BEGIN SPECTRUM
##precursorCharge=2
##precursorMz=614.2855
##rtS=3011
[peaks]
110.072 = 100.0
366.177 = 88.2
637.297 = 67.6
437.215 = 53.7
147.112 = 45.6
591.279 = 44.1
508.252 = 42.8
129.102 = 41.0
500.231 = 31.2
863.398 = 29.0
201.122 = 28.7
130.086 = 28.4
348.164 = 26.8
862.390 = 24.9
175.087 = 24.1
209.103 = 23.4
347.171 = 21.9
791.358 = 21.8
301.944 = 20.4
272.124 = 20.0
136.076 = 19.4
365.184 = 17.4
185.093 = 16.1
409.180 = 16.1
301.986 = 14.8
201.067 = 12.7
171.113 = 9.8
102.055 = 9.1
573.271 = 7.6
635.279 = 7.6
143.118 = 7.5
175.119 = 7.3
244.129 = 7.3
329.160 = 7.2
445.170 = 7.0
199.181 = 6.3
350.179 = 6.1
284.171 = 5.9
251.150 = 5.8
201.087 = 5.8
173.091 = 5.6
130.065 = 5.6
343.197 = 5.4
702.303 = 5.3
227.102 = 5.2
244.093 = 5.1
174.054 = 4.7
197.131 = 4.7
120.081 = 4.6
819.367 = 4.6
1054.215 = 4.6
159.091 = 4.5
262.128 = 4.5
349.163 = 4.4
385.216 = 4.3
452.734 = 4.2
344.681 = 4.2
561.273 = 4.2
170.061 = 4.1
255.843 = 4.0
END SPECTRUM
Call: DIHAAEPEW(diox)K
Confidence: 90%
Other contenders: none close
Formula: C54H78N14O19
Explained intensity: 77%
Cleavages seen: 7 of 9
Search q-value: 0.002
Neutral mass: 1226.556 Da
Stretches of unproven order: D1-I2, P7-E8
Ions assigned: 102.055 (Imm-E), 110.072 (Imm-H), 129.102 (y1-H2O), 130.086 (y1-NH3), 147.112 (y1), 159.091 (Imm-W), 173.091 (internal-AE-CO), 201.087 (internal-AE), 201.122 (a2), 209.103 (internal-HA), 227.102 (internal-EP), 251.150 (internal-IH), 272.124 (internal-AAE), 347.171 (y2-H2O), 348.164 (b3-H2O), 365.184 (y2), 366.177 (b3), 409.180 (internal-HAAE), 437.215 (b4), 445.170 (internal-PEW(diox)), 500.231 (y8++), 508.252 (b5), 573.271 (y4-H2O), 591.279 (y4), 637.297 (b6), 702.303 (y5-H2O), 791.358 (y6), 862.390 (y7), 863.398 (b8)

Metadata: Species sampled: Arabidopsis thaliana. Sample details: strain: Columbia-0; genotype: wild type. Protein cleavage by trypsin. Note that the data were acquired on Q Exactive HF with HCD fragmentation.